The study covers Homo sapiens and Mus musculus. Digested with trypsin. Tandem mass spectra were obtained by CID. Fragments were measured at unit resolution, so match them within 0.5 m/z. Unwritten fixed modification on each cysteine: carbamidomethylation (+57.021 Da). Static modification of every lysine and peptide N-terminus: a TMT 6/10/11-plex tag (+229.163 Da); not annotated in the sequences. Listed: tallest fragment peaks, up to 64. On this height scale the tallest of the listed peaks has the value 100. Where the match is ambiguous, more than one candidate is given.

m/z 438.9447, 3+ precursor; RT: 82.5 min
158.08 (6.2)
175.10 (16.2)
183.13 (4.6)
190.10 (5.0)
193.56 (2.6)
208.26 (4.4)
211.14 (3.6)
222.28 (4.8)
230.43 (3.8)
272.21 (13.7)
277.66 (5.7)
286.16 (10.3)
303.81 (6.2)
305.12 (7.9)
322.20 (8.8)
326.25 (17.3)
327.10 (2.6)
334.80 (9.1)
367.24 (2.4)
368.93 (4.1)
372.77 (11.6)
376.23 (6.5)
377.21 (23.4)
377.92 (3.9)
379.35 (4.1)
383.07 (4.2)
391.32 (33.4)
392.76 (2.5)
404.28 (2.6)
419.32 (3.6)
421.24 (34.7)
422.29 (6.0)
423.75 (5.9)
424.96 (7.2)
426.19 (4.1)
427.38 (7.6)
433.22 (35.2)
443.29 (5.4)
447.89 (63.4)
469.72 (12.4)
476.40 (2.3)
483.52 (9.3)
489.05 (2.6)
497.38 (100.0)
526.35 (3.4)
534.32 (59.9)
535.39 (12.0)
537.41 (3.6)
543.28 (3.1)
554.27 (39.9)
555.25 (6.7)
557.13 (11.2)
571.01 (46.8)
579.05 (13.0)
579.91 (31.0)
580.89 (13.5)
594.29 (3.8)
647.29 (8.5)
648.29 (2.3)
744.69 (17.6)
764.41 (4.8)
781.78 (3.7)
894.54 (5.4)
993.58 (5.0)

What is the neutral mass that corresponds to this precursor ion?
Result 1313.812 Da; calc: (m/z − 1.00728) × 3.

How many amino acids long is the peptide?
Number of residues: 9.

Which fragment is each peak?
175.10 → y1
322.20 → y2
421.24 → y3
211.14 → y3²⁺
534.32 → y4
647.29 → y5
372.77 → y6²⁺
443.29 → b2
222.28 → b2²⁺
286.16 → b3²⁺
334.80 → b4²⁺
391.32 → b5²⁺
894.54 → b6
447.89 → b6²⁺
993.58 → b7
497.38 → b7²⁺
571.01 → b8²⁺
158.08 → y1-NH3
305.12 → y2-NH3
554.27 → b3-NH3
764.41 → b5-NH3
543.28 → a3
433.22 → precursor-H2O³⁺
422.29 → y3 iso1
535.39 → y4 iso1
555.25 → b3-NH3 iso1
648.29 → y5 iso1

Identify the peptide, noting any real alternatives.
RGQPLLVFR (prob. 99%)

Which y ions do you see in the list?
y1, y2, y3, y4, y5 and y6.

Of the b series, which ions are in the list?
b2, b3, b4, b5, b6, b7 and b8.

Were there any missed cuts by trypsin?
1 missed: after R1.